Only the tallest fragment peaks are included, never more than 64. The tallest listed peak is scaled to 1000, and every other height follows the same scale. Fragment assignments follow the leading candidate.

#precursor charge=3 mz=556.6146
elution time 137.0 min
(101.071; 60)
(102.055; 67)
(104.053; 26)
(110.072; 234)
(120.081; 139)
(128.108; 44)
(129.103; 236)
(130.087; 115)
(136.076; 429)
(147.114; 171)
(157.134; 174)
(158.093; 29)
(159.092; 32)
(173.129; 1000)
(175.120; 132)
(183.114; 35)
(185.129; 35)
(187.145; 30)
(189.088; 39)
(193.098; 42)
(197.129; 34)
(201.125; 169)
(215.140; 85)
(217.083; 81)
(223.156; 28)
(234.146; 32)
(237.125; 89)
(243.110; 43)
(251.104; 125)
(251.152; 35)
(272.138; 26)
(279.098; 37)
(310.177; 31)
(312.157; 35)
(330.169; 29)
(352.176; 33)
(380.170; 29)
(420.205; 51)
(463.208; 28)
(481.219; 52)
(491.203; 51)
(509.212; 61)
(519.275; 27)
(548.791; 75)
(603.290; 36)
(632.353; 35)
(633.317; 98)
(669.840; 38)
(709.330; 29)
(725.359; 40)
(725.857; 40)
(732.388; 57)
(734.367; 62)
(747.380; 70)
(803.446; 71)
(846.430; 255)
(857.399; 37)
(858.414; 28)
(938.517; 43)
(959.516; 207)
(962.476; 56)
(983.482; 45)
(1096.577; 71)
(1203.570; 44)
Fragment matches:
mz,ion
175.120,y1
420.205,y3
519.275,y4
633.317,y5
732.388,y6
846.430,y7
959.516,y8
1096.577,y9
548.791,y9²⁺
669.840,y12²⁺
734.367,y13²⁺
201.125,b2
330.169,b3
709.330,b7
158.093,y1-NH3
272.138,y2-NH3
725.359,y13-H2O²⁺
725.857,y13-NH3²⁺
183.114,b2-H2O
312.157,b3-H2O
173.129,a2
223.156,int(HL-CO)
243.110,int(GGQ)
251.152,int(HL)
380.170,int(GGQH)
101.071,immonium Q
102.055,immonium E
104.053,immonium M
110.072,immonium H
Proposed peptide: SIEGGQHLNVNVMNR [99%]
Mods: none | Formula: C68H114N24O23S | Calculated monoisotopic mass: 1666.8209 Da | Cleavages seen: 10 of 14 | Observed mass: 1666.822 Da | Peptide ends: one end was not made by the enzyme

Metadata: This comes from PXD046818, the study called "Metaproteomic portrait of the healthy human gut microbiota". Sample conditions: organism: human gut metagenome; material: feces; clinical group: healthy. The peptides result from digestion with trypsin. Tandem mass spectra were obtained on orbitrap by means of HCD fragmentation.